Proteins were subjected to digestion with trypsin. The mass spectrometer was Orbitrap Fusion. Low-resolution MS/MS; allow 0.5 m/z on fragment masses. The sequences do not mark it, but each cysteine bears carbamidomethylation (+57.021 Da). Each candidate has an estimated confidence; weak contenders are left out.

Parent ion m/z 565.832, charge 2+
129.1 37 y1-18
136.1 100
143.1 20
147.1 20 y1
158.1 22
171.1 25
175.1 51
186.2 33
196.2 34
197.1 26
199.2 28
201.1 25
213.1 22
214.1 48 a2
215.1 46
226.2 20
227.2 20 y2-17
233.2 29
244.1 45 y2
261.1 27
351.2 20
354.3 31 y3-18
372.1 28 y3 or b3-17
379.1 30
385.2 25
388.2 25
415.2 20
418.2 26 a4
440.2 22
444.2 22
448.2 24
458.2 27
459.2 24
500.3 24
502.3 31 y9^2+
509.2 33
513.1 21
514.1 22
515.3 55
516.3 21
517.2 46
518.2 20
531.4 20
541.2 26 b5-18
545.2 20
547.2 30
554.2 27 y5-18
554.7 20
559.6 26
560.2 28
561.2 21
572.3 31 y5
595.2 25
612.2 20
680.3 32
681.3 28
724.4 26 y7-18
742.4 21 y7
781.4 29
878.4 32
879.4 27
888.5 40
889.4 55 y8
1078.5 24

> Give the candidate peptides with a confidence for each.
1) QIFGLLSQPK | near certain